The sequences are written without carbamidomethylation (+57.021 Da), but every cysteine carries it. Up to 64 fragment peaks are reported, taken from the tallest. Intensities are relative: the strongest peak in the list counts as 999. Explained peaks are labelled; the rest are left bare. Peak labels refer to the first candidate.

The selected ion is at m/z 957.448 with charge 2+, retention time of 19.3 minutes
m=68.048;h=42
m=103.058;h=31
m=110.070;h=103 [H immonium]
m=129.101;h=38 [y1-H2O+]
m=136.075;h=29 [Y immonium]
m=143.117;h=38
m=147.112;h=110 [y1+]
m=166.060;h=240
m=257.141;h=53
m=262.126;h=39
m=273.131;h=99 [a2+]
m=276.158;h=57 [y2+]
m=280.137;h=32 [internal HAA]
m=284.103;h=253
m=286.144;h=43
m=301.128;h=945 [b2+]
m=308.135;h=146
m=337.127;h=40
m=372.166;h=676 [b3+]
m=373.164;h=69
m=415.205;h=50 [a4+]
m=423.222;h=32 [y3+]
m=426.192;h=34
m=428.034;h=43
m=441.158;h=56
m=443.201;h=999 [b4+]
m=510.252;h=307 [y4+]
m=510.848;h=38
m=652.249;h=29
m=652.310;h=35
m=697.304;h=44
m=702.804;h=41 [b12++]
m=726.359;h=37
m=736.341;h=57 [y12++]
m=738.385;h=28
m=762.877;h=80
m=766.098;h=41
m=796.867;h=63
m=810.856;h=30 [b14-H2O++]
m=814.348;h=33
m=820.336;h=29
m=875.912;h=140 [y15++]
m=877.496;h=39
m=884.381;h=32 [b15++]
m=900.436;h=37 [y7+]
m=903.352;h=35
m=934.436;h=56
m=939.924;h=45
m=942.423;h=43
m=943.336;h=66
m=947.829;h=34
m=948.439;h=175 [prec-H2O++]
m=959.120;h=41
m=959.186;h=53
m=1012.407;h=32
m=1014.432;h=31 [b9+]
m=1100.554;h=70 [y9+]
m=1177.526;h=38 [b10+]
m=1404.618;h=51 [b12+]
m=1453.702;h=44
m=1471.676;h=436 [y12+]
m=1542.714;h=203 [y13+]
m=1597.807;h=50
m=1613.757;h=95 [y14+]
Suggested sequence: YHAAPCNSIYNISFEK - high, 99%
Elemental formula: C86H124N22O26S
Backbone bonds with an ion: 11 of 15
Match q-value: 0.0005
Source protein: Zona pellucida binding protein (ZPBP, A0A3Q2GWC0)
Position in protein: 309-324

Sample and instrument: Species: Equus caballus. Sample details: material: spermatozoa; method: reversed-phase UHPLC, positive ESI, Q-TOF, auto MS/MS, label-free. enzyme=trypsin. Fragmentation technique: CID.